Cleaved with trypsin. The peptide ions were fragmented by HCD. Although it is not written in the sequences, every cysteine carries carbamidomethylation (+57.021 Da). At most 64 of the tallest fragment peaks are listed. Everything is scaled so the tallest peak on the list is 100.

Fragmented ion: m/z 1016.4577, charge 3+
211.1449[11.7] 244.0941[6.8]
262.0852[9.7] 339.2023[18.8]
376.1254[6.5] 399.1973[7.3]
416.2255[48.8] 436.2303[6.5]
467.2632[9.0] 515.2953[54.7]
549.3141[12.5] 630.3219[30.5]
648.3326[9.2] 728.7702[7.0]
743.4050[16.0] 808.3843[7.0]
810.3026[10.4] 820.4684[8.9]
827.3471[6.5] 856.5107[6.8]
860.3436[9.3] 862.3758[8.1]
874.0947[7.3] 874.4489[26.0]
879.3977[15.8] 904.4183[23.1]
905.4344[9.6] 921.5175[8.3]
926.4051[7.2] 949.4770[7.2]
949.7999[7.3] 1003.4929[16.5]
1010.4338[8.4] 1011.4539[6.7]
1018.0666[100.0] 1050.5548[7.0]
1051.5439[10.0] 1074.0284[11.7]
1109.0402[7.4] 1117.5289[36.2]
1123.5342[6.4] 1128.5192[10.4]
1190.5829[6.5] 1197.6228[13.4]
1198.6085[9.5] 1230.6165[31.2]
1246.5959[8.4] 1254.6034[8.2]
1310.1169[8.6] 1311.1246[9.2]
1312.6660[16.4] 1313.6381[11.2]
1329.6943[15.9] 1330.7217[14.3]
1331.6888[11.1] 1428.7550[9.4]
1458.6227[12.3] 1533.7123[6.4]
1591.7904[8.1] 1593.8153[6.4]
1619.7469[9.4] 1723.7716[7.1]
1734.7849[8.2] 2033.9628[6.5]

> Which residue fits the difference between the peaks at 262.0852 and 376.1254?
Observed 114.0402, residue mass 114.0429, matched to asparagine (N).

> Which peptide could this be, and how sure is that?
* CTNCGEAPDHWQYVVLNEMLDVPGSR (high, 99%)

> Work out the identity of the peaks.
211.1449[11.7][?] 244.0941[6.8][NE internal]
262.0852[9.7][b2] 339.2023[18.8][?]
376.1254[6.5][b3] 399.1973[7.3][y4-NH3]
416.2255[48.8][y4] 436.2303[6.5][?]
467.2632[9.0][?] 515.2953[54.7][y5]
549.3141[12.5][?] 630.3219[30.5][y6]
648.3326[9.2][?] 728.7702[7.0][b12²⁺]
743.4050[16.0][y7] 808.3843[7.0][?]
810.3026[10.4][b13²⁺] 820.4684[8.9][?]
827.3471[6.5][PDHWQY internal] 856.5107[6.8][?]
860.3436[9.3][?] 862.3758[8.1][?]
874.0947[7.3][?] 874.4489[26.0][y8]
879.3977[15.8][?] 904.4183[23.1][?]
905.4344[9.6][?] 921.5175[8.3][?]
926.4051[7.2][?] 949.4770[7.2][?]
949.7999[7.3][?] 1003.4929[16.5][y9]
1010.4338[8.4][?] 1011.4539[6.7][?]
1018.0666[100.0][?] 1050.5548[7.0][?]
1051.5439[10.0][?] 1074.0284[11.7][?]
1109.0402[7.4][?] 1117.5289[36.2][y10]
1123.5342[6.4][?] 1128.5192[10.4][?]
1190.5829[6.5][?] 1197.6228[13.4][?]
1198.6085[9.5][?] 1230.6165[31.2][y11]
1246.5959[8.4][?] 1254.6034[8.2][?]
1310.1169[8.6][?] 1311.1246[9.2][?]
1312.6660[16.4][y12-NH3] 1313.6381[11.2][?]
1329.6943[15.9][y12] 1330.7217[14.3][?]
1331.6888[11.1][?] 1428.7550[9.4][y13]
1458.6227[12.3][?] 1533.7123[6.4][?]
1591.7904[8.1][?] 1593.8153[6.4][?]
1619.7469[9.4][?] 1723.7716[7.1][?]
1734.7849[8.2][?] 2033.9628[6.5][?]

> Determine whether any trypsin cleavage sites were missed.
Missed sites: 0.